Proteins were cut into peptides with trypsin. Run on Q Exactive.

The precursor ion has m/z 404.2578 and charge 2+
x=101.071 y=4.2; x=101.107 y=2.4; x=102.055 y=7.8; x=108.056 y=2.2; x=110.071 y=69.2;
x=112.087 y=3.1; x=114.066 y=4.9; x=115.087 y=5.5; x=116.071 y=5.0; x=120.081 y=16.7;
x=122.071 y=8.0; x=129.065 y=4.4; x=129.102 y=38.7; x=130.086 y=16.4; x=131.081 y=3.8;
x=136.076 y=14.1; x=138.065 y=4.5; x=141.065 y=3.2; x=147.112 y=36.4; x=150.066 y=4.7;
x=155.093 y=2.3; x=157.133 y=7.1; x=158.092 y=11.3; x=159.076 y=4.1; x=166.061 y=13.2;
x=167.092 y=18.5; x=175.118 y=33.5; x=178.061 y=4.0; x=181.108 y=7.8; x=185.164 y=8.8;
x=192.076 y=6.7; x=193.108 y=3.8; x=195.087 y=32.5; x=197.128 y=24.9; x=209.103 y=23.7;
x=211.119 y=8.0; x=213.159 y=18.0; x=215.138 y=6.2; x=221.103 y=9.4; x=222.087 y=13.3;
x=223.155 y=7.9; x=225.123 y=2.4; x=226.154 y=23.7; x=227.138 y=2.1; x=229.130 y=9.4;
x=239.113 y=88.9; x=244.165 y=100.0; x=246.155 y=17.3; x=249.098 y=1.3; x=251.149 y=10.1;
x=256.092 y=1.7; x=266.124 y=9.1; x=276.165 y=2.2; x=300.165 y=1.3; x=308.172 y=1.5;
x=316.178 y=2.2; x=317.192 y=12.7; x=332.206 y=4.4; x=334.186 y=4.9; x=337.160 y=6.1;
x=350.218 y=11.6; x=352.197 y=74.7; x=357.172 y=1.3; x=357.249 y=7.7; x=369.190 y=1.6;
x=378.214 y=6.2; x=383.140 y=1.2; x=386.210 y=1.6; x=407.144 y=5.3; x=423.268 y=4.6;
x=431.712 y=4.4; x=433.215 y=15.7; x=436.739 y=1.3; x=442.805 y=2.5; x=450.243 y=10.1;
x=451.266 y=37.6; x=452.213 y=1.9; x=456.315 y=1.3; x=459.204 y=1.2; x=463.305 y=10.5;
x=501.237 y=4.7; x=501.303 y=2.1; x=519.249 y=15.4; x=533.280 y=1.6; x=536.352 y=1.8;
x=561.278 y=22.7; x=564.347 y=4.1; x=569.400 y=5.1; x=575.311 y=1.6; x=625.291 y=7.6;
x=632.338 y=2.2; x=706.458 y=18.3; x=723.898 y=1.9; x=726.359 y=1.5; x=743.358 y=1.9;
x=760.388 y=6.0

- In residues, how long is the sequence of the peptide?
  7 amino acid residues.

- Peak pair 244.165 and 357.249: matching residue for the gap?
  Gap 113.084: leucine or isoleucine (L/I), residue mass 113.084.

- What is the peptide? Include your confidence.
  THIVIPK
Estimated confidence: near certain

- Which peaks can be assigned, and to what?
  147.11 y1 | 244.17 y2 | 357.25 y3 | 456.32 y4 | 569.40 y5 | 706.46 y6 | 239.11 b2 | 352.20 b3 | 451.27 b4 | 564.35 b5 | 129.10 y1-18 | 130.09 y1-17 | 226.15 y2-18 | 227.14 y2-17 | 221.10 b2-18 | 334.19 b3-18 | 211.12 a2 | 423.27 a4 | 536.35 a5 | 185.16 int(IV-28) | 213.16 int(IV) | 223.16 int(HI-28) | 251.15 int(HI) | 350.22 int(HIV) | 463.31 int(HIVI) | 101.11 imm. K | 110.07 imm. H

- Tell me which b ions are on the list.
  b2, b3, b4 and b5.

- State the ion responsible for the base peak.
  The ion at m/z 244.165 is y2, corresponding to the last 2 residues (PK), charge 1+.